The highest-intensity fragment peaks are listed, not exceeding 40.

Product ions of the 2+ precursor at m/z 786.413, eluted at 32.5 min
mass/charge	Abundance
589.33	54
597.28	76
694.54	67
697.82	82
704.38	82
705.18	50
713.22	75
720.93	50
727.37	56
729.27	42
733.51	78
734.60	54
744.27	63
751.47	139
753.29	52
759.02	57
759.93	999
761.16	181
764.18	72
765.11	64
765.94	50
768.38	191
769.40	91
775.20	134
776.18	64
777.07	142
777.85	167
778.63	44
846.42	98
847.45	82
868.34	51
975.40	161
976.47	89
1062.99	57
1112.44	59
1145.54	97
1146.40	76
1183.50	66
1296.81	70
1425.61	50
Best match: ALEIGIEAAN(deam)EAIEK, probability 0.98
PTMs: deamidation on N10; Calculated mass: 1570.8090 Da; Intensity explained: 29%; Cleavages seen: 10 of 14; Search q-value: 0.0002; Observed mass: 1570.811 Da
Ion assignments:
975.40: y9
775.20: y7
846.42: y8
1145.54: y11
976.47: y9 iso1
704.38: y6
597.28: b6
1146.40: y11 iso1
694.54: y13++
1183.50: b12
776.18: y7 iso1
1112.44: b11
589.33: y5
868.34: b9
1425.61: b14

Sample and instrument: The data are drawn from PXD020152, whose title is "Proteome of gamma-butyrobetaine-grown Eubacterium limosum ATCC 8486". Sample from Eubacterium limosum. Recorded for this sample: strain: ATCC 8486; genome: CP019962.1; material: cells; treatment: gamma-butyrobetaine as growth substrate; dose: 50 mM; medium: defined anaerobic low salt medium. Cleavage enzyme: trypsin. Run on Orbitrap Fusion. Fragment tolerance: 0.5 m/z.